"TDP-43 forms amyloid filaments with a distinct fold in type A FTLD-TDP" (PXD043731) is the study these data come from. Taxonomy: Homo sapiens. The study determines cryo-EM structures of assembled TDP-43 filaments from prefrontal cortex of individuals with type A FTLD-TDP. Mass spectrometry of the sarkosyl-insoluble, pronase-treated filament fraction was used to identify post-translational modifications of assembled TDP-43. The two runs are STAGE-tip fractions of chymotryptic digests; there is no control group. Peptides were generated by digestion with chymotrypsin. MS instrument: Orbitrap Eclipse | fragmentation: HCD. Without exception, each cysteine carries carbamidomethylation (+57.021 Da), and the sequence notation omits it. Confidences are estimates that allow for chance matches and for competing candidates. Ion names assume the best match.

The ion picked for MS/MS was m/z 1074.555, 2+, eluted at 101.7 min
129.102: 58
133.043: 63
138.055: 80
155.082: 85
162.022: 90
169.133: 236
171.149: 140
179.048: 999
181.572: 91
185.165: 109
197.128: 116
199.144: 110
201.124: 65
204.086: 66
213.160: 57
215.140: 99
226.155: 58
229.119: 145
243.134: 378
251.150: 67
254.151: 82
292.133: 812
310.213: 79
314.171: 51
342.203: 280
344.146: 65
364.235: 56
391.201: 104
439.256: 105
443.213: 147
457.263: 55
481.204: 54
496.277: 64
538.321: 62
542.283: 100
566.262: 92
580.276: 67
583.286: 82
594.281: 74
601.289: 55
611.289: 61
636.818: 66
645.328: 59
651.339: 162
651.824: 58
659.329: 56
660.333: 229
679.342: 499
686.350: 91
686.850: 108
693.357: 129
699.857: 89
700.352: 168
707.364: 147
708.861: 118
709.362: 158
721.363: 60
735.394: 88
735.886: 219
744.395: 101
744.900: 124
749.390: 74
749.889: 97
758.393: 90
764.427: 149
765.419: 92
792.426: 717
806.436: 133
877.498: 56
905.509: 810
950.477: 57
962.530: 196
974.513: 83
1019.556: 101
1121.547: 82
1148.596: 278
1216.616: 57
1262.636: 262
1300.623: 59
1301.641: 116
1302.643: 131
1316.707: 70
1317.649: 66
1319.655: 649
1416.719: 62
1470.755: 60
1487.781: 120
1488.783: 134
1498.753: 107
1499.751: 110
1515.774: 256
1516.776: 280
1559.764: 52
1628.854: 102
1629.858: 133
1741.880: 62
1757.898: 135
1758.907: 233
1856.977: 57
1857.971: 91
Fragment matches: 133.043: C(cam) immonium; 155.082: internal GP; 169.133: internal PV-CO; 171.149: a2; 179.048: y1; 185.165: internal VL-CO; 197.128: internal PV; 199.144: b2; 201.124: internal EV-CO; 213.160: internal VL; 215.140: internal LE-CO; 229.119: internal EV; 243.134: internal LE; 251.150: internal HL; 254.151: internal GPV; 292.133: y2; 310.213: internal PVL; 314.171: b3; 342.203: internal VLE; 344.146: internal VDE; 364.235: internal HLI; 391.201: y3; 439.256: internal PVLE; 443.213: b4; 481.204: internal DEVH; 538.321: internal PVLEV; 542.283: b5; 651.824: b13-NH3^2; 660.333: b13^2; 679.342: b6; 699.857: b14-H2O^2; 700.352: b14-NH3^2; 708.861: b14^2; 709.362: b14^2 M+1; 749.390: b15-H2O^2; 749.889: b15-H2O^2 M+1; 758.393: b15^2; 764.427: a7; 792.426: b7; 905.509: b8; 962.530: b9; 1019.556: b10; 1148.596: b11; 1262.636: b12; 1301.641: b13-H2O; 1302.643: b13-NH3; 1319.655: b13; 1416.719: b14; 1487.781: a15; 1488.783: a15 M+1; 1498.753: b15-NH3; 1499.751: b15-NH3 M+1; 1515.774: b15; 1516.776: b15 M+1; 1628.854: b16; 1629.858: b16 M+1; 1757.898: b17; 1758.907: b17 M+1; 1856.977: b18; 1857.971: b18 M+1
Sequence: VVDEVHLIGGENGPVLEVIC
Probability: 99%
Competing matches: none
Molecular formula: C94H154N24O31S | Monoisotopic mass: 2147.0933 Da | Bond coverage: 18 of 19 | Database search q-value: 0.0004 | Source protein: U5 small nuclear ribonucleoprotein 200 kDa helicase (SNRNP200, O75643) | Residues: 1452-1471 | Species: Homo sapiens | Stretches of unproven order: none